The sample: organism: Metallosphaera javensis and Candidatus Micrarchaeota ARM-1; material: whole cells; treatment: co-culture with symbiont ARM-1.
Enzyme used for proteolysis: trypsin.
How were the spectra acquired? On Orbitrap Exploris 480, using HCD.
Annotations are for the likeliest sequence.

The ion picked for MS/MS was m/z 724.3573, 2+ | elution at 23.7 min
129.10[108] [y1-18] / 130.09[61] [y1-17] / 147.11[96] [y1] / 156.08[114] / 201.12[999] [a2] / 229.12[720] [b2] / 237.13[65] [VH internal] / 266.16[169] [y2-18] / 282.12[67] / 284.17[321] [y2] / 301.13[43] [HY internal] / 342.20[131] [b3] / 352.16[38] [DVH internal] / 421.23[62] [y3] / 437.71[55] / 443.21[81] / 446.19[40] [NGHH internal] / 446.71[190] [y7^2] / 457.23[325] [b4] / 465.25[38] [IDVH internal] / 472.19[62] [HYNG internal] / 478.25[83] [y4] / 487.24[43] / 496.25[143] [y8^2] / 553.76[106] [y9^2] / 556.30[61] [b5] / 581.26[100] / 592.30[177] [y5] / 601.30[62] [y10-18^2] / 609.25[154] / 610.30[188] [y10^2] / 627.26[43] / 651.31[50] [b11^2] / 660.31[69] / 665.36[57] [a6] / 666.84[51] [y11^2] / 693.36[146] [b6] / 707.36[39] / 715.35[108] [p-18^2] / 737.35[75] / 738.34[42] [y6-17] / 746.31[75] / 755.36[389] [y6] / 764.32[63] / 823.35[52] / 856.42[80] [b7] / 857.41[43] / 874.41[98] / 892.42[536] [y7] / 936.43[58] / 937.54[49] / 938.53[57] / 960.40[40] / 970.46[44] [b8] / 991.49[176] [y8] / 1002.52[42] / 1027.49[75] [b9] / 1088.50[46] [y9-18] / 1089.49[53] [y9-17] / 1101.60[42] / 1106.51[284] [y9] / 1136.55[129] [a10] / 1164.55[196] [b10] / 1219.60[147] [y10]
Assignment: DIIDVHYNGHHK
P(correct): 99%
Elemental formula: C64H94N20O19
Calculated monoisotopic mass: 1446.7004 Da
Precursor error: -0.3 ppm
Share of listed intensity explained: 83%
Bonds covered: 11 of 11
Precursor neutral mass: 1446.700 Da